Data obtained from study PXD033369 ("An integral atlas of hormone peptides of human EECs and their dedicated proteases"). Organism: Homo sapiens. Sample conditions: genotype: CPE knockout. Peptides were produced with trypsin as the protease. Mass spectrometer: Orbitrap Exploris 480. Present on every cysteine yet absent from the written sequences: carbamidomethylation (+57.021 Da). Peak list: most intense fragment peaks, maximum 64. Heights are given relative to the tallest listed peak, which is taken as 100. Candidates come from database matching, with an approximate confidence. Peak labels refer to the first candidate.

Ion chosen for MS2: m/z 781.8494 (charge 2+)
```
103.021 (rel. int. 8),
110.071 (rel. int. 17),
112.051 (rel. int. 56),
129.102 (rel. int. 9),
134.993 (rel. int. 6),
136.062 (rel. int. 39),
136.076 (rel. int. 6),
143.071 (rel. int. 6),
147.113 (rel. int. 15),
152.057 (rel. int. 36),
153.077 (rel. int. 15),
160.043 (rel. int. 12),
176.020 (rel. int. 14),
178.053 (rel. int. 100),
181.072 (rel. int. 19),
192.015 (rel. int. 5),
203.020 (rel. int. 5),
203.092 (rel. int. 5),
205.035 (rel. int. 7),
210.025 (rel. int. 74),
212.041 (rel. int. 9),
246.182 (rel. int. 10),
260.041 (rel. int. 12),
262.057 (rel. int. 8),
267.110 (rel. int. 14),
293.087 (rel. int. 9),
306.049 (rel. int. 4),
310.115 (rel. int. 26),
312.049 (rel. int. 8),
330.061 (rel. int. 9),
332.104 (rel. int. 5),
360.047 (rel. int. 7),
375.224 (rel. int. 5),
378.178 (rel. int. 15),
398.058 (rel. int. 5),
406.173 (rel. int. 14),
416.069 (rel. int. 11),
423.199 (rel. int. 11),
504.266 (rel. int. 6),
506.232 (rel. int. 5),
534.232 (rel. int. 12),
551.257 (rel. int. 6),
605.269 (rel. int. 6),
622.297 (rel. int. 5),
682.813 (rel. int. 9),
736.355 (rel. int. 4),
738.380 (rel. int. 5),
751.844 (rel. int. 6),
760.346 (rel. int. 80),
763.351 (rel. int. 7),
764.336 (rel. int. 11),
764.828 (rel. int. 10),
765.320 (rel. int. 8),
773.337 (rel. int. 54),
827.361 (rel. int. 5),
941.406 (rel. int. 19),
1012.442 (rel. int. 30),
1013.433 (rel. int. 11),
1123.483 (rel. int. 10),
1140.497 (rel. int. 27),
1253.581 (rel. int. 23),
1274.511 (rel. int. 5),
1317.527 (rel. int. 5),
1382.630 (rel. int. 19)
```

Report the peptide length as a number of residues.
A total of 12 residues.

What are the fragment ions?
110.071 (immonium H), 129.102 (y1-H2O+), 136.076 (immonium Y), 147.113 (y1+), 153.077 (a1+), 181.072 (b1+), 246.182 (y2+), 310.115 (b2+), 375.224 (y3+), 423.199 (b3+), 504.266 (y4+), 534.232 (b4-NH3+), 551.257 (b4+), 605.269 (b5-NH3+), 622.297 (b5+), 682.813 (y11-H2O++), 773.337 (parent-NH3++), 827.361 (y6+), 941.406 (y7+), 1012.442 (y8+), 1123.483 (y9-NH3+), 1140.497 (y9+), 1253.581 (y10+), 1317.527 (b10+), 1382.630 (y11+)

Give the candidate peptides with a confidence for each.
[Carbamyl]-HELQANCYEEVK (confidence 0.90)

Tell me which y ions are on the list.
y1, y2, y3, y4, y6, y7, y8, y9, y10 and y11.